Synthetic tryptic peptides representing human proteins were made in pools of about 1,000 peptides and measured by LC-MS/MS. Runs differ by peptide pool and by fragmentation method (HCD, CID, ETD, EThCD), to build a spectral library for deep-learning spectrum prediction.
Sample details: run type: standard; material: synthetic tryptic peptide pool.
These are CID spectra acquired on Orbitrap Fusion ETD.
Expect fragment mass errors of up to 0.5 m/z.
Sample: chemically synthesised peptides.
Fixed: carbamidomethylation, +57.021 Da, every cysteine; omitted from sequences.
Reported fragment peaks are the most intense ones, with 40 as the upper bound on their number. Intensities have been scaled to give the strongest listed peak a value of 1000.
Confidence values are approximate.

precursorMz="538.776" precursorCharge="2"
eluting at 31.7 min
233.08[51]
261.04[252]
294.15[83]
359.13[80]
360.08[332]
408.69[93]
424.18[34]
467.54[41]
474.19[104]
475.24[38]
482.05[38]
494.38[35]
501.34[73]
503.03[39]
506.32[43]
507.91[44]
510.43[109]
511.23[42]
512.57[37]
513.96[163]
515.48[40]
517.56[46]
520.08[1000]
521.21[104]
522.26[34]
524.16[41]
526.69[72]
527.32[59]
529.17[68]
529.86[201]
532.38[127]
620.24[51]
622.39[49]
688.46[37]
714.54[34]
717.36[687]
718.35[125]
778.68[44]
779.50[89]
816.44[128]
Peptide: MEVPPATKFG
Confidence: very likely, 90%
Chemical formula: C49H77N11O14S | Cleavages seen: 3 of 9 | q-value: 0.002 | Peptide ends: one end was not made by the enzyme | Order taken from the database: M1-E2, P5-G10
Explained peaks: 233.08 a2 | 261.04 b2 | 359.13 y7^2 | 360.08 b3 | 408.69 y8^2 | 529.86 prec-18^2 | 620.24 y6 | 717.36 y7 | 718.35 y7 13C | 816.44 y8